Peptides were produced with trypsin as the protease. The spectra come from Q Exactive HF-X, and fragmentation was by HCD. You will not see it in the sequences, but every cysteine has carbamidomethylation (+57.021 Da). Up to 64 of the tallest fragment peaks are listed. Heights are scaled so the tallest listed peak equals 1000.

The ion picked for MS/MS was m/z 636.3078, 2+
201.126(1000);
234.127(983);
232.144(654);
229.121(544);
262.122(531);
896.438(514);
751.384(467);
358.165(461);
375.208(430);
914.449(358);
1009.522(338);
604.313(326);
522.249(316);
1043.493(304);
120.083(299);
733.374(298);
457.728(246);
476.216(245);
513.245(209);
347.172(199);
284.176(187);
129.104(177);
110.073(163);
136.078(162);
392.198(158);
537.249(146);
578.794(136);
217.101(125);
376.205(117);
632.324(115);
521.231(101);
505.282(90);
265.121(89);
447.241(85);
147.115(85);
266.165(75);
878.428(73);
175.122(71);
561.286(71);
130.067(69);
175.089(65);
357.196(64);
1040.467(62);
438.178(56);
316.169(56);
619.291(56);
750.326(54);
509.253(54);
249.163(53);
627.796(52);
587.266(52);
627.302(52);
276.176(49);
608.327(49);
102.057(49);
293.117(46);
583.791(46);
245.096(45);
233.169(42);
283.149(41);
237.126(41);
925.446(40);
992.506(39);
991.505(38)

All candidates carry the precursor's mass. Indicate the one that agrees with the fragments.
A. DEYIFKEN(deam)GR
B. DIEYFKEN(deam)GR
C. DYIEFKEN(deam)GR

Answer: B
Matches (b and y ions) = 10 for A, 16 for B and 10 for C.

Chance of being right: 99%
Peak labels:
102.057	E immonium
120.083	F immonium
136.078	Y immonium
175.122	y1
201.126	a2
229.121	b2
232.144	y2
265.121	int. EY-CO
276.176	int. FK
293.117	int. EY
347.172	y3
358.165	b3
457.728	y7++
476.216	y4
513.245	y8-H2O++
521.231	b4
522.249	y8++
578.794	y9++
604.313	y5
627.302	prec-H2O++
627.796	prec-NH3++
733.374	y6-H2O
751.384	y6
896.438	y7-H2O
914.449	y7
925.446	b7
1040.467	b8
1043.493	y8